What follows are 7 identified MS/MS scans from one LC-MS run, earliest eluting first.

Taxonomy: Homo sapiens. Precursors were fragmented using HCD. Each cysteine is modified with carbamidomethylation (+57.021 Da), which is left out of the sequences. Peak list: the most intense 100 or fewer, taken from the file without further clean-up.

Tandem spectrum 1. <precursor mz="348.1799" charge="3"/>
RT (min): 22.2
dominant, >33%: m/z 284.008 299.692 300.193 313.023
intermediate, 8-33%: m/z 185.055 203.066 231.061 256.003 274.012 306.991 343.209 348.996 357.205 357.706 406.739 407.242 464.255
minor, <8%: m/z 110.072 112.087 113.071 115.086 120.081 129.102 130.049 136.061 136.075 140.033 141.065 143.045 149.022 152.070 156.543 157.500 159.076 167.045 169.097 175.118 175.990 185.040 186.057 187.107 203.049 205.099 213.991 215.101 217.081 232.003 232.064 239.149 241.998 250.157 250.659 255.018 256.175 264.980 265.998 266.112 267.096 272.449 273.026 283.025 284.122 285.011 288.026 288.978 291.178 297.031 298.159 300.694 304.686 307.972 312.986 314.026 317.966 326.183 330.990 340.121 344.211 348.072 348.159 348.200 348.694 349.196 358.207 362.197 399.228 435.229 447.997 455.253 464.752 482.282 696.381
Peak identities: 112.087 [immonium R-NH3] | 169.097 [internal PA] | 175.118 [y1+] | 187.107 [internal DV-CO] | 203.066 [a2+] | 215.101 [internal DV] | 231.061 [b2+] | 232.064 [b2+ M+1] | 250.157 [y4++] | 250.659 [y4++ M+1] | 256.175 [internal VR] | 291.178 [y5-NH3++] | 299.692 [y5++] | 300.193 [y5++ M+1] | 300.694 [y5++ M+2] | 326.183 [y3-NH3+] | 343.209 [y3+] | 344.211 [y3+ M+1] | 357.205 [y6++] | 357.706 [y6++ M+1] | 358.207 [y6++ M+2] | 406.739 [y7++] | 407.242 [y7++ M+1] | 464.255 [y8++] | 464.752 [y8++ M+1] | 482.282 [y4-NH3+] | 696.381 [y6-NH3+]
Top candidate: DDVDVRPAR [99%]
Elemental formula: C42H71N15O16
Mass error: -2.3 ppm
Bond coverage: 7 of 8

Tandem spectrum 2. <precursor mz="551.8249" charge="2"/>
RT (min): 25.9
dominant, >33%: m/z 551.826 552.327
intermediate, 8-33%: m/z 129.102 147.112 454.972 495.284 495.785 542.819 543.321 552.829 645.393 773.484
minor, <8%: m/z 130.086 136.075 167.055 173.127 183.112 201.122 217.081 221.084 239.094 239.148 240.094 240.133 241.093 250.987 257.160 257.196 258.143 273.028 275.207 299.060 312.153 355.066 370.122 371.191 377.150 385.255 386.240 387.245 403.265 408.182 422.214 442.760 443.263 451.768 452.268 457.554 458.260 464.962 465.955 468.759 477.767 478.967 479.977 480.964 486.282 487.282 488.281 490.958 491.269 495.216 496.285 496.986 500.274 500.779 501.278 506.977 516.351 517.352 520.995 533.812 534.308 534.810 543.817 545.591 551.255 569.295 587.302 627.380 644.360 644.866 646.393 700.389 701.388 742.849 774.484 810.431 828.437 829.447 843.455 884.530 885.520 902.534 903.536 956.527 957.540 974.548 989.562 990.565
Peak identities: 129.102 [y1-H2O+] | 130.086 [y1-NH3+] | 147.112 [y1+] | 173.127 [a2+] | 183.112 [b2-H2O+] | 201.122 [b2+] | 217.081 [internal SE] | 240.133 [internal EK-H2O] | 257.160 [internal QK] | 257.196 [y2-H2O+] | 258.143 [internal EK] | 275.207 [y2+] | 312.153 [b3-H2O+] | 371.191 [internal EIQ] | 385.255 [y3-H2O+] | 386.240 [y3-NH3+] | 387.245 [y6++] | 403.265 [y3+] | 442.760 [y7-H2O++] | 443.263 [y7-H2O++ M+1] | 451.768 [y7++] | 452.268 [y7++ M+1] | 458.260 [b4+] | 486.282 [y8-H2O++] | 495.284 [y8++] | 495.785 [y8++ M+1] | 496.285 [y8++ M+2] | 500.274 [internal EKEI] | 501.278 [internal EKEI M+1] | 516.351 [y4+] | 517.352 [y4+ M+1] | 542.819 [precursor-H2O++] | 543.321 [precursor-H2O++ M+1] | 551.826 [precursor++] | 552.327 [precursor++ M+1] | 552.829 [precursor++ M+2] | 569.295 [b5-H2O+] | 587.302 [b5+] | 627.380 [y5-H2O+] | 645.393 [y5+] | 646.393 [y5+ M+1] | 700.389 [b6+] | 701.388 [b6+ M+1] | 773.484 [y6+] | 774.484 [y6+ M+1] | 810.431 [b7-H2O+] | 828.437 [b7+] | 829.447 [b7+ M+1] | 902.534 [y7+] | 903.536 [y7+ M+1] | 956.527 [b8+] | 989.562 [y8+] | 990.565 [y8+ M+1]
Top candidate: LSEKEIQKK [99%]
Elemental formula: C48H87N13O16
Mass error: -3.7 ppm
Bond coverage: 8 of 8

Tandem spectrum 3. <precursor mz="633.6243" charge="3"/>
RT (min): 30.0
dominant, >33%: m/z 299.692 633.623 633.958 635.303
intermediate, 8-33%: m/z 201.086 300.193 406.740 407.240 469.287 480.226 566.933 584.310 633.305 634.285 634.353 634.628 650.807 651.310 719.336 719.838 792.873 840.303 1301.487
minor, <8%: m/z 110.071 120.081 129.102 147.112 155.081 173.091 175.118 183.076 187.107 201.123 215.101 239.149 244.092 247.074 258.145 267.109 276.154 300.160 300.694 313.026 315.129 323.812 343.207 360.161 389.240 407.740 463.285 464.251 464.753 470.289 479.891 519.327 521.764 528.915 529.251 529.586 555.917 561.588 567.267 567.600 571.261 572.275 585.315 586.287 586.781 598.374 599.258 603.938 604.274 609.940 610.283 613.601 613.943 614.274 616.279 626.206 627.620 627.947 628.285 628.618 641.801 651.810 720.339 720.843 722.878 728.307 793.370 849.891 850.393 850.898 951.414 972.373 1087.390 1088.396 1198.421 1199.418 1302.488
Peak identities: 110.071 [immonium H] | 120.081 [immonium F] | 173.091 [a2+] | 175.118 [y1+] | 183.076 [b2-H2O+] | 187.107 [internal DV-CO] | 201.086 [b2+] | 215.101 [internal DV] | 244.092 [internal EN] | 267.109 [internal HE] | 299.692 [y5++] | 300.193 [y5++ M+1] | 300.694 [y5++ M+2] | 315.129 [b3+] | 343.207 [y3+] | 406.740 [y7++] | 407.240 [y7++ M+1] | 407.740 [y7++ M+2] | 464.251 [y8++] | 464.753 [y8++ M+1] | 521.764 [y9++] | 528.915 [y13+++] | 566.933 [y14+++] | 567.267 [y14+++ M+1] | 567.600 [y14+++ M+2] | 571.261 [a5+] | 586.287 [y10++] | 598.374 [y5+] | 599.258 [b5+] | 609.940 [y15+++] | 627.620 [precursor-H2O+++] | 627.947 [precursor-NH3+++] | 628.285 [precursor-NH3+++ M+1] | 628.618 [precursor-NH3+++ M+2] | 633.623 [precursor+++] | 633.958 [precursor+++ M+1] | 641.801 [y11-H2O++] | 650.807 [y11++] | 651.310 [y11++ M+1] | 651.810 [y11++ M+2] | 719.336 [y12++] | 719.838 [y12++ M+1] | 720.339 [y12++ M+2] | 720.843 [y12++ M+3] | 792.873 [y13++] | 793.370 [y13++ M+1] | 840.303 [b7-NH3+] | 849.891 [y14++] | 972.373 [b8+] | 1087.390 [b9+] | 1088.396 [b9+ M+1] | 1301.487 [b11+] | 1302.488 [b11+ M+1]
Top candidate: AENFHEEDDVDVRPAR [99%]
Elemental formula: C79H119N25O30
Mass error: -2.3 ppm
Bond coverage: 12 of 15

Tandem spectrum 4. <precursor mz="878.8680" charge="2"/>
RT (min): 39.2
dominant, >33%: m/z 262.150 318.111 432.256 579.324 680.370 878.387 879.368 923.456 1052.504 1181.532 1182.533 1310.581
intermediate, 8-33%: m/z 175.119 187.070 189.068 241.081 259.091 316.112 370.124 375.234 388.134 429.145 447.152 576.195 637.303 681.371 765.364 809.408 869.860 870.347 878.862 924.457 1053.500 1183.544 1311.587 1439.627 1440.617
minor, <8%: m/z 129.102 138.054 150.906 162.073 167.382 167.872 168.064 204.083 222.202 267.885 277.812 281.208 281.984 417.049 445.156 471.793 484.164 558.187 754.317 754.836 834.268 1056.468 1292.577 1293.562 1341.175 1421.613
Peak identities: 175.119 [y1+] | 187.070 [internal GE] | 189.068 [b2+] | 241.081 [internal EE-H2O] | 259.091 [internal EE] | 262.150 [y2+] | 316.112 [internal GEE] | 318.111 [b3+] | 370.124 [internal EEE-H2O] | 375.234 [y3+] | 388.134 [internal EEE] | 429.145 [b4-H2O+] | 432.256 [y4+] | 445.156 [internal GEEE] | 447.152 [b4+] | 558.187 [b5-H2O+] | 576.195 [b5+] | 579.324 [y5+] | 680.370 [y6+] | 681.371 [y6+ M+1] | 809.408 [y7+] | 869.860 [precursor-H2O++] | 870.347 [precursor-NH3++] | 878.862 [precursor++] | 923.456 [y8+] | 924.457 [y8+ M+1] | 1052.504 [y9+] | 1053.500 [y9+ M+1] | 1181.532 [y10+] | 1182.533 [y10+ M+1] | 1183.544 [y10+ M+2] | 1292.577 [y11-H2O+] | 1293.562 [y11-NH3+] | 1310.581 [y11+] | 1311.587 [y11+ M+1] | 1421.613 [y12-H2O+] | 1439.627 [y12+]
Top candidate: MGEEEEENETFGLSR [99%]
Elemental formula: C71H109N19O31S
Mass error: -2.5 ppm
Bond coverage: 13 of 14

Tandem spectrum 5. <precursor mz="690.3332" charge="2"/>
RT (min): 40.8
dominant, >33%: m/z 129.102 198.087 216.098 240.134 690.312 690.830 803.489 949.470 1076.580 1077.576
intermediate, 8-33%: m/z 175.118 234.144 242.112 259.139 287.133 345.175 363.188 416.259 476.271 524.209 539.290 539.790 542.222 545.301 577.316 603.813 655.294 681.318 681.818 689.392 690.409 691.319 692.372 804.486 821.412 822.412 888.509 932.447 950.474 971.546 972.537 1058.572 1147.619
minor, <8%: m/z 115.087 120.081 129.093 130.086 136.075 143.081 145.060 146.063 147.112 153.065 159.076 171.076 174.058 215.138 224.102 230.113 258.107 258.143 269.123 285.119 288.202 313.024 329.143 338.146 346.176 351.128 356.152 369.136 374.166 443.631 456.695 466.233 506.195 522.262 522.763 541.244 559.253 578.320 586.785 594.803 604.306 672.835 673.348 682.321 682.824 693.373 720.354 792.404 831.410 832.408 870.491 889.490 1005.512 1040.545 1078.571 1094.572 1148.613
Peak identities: 120.081 [immonium F] | 146.063 [a1+] | 174.058 [b1+] | 175.118 [y1+] | 288.202 [y2+] | 416.259 [y3+] | 466.233 [y7-H2O++] | 539.290 [y8++] | 539.790 [y8++ M+1] | 541.244 [b4-H2O+] | 542.222 [b4-NH3+] | 545.301 [y4+] | 559.253 [b4+] | 594.803 [y9-H2O++] | 603.813 [y9++] | 681.318 [precursor-H2O++] | 681.818 [precursor-NH3++] | 682.321 [precursor-NH3++ M+1] | 682.824 [precursor-NH3++ M+2] | 692.372 [y5+] | 693.373 [y5+ M+1] | 821.412 [y6+] | 822.412 [y6+ M+1] | 932.447 [y7-NH3+] | 949.470 [y7+] | 950.474 [y7+ M+1]
Top candidate: (+42.01)-MEKQEFEQLR [99%]
Elemental formula: C59H94N16O20S
Mass error: -2.4 ppm
Bond coverage: 9 of 9

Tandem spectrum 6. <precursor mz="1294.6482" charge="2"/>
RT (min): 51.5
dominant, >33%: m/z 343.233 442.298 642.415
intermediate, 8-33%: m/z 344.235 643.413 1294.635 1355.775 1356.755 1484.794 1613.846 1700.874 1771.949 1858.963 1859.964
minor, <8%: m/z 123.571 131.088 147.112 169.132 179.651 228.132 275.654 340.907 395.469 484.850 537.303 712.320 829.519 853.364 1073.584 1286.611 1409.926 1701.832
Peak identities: 147.112 [y1+] | 228.132 [b2+] | 343.233 [y3+] | 344.235 [y3+ M+1] | 442.298 [y4+] | 642.415 [y6+] | 643.413 [y6+ M+1] | 712.320 [b7-H2O+] | 1355.775 [y13+] | 1484.794 [y14+] | 1613.846 [y15+] | 1700.874 [y16+] | 1771.949 [y17+] | 1858.963 [y18+] | 1859.964 [y18+ M+1]
Top candidate: INNTGTESASEEGDDSLLITVVPVK [90%]
Elemental formula: C109H182N28O44
Mass error: -1.8 ppm
Bond coverage: 11 of 24

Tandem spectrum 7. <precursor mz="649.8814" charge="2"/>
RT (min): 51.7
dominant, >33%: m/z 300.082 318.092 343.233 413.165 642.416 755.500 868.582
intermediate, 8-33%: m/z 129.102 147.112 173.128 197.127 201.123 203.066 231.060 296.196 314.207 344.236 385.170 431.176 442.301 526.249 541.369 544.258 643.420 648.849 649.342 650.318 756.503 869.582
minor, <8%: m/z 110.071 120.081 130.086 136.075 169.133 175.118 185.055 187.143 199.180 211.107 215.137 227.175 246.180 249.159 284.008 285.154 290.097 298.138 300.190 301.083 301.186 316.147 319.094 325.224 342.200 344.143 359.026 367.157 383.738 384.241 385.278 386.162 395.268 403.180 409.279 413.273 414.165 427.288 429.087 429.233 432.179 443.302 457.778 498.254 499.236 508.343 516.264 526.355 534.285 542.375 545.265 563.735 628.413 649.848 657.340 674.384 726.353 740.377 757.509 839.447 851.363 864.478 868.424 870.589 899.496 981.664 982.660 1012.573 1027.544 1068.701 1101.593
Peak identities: 129.102 [y1-H2O+] | 130.086 [y1-NH3+] | 147.112 [y1+] | 169.133 [internal VP-CO] | 173.128 [internal SL-CO] | 187.143 [internal IT-CO] | 197.127 [internal VP] | 199.180 [internal LL-CO] | 201.123 [internal SL] | 203.066 [a2+] | 215.137 [internal IT] | 227.175 [internal LL] | 231.060 [b2+] | 246.180 [y2+] | 290.097 [a3+] | 296.196 [internal VVP] | 298.138 [internal DSL-H2O] | 300.082 [b3-H2O+] | 300.190 [internal TVV] | 301.083 [b3-H2O+ M+1] | 314.207 [internal SLL] | 316.147 [internal DSL] | 318.092 [b3+] | 319.094 [b3+ M+1] | 325.224 [y3-H2O+] | 343.233 [y3+] | 344.236 [y3+ M+1] | 403.180 [a4+] | 413.165 [b4-H2O+] | 413.273 [internal ITVV] | 414.165 [b4-H2O+ M+1] | 427.288 [internal SLLI] | 429.233 [internal DSLL] | 431.176 [b4+] | 432.179 [b4+ M+1] | 442.301 [y4+] | 443.302 [y4+ M+1] | 516.264 [a5+] | 526.249 [b5-H2O+] | 541.369 [y5+] | 542.375 [y5+ M+1] | 544.258 [b5+] | 545.265 [b5+ M+1] | 642.416 [y6+] | 643.420 [y6+ M+1] | 657.340 [b6+] | 740.377 [b7-H2O+] | 755.500 [y7+] | 756.503 [y7+ M+1] | 757.509 [y7+ M+2] | 839.447 [b8-H2O+] | 868.582 [y8+] | 869.582 [y8+ M+1] | 870.589 [y8+ M+2] | 981.664 [y9+] | 982.660 [y9+ M+1] | 1068.701 [y10+]
Top candidate: DDSLLITVVPVK [99%]
Elemental formula: C59H103N13O19
Mass error: -0.8 ppm
Bond coverage: 10 of 11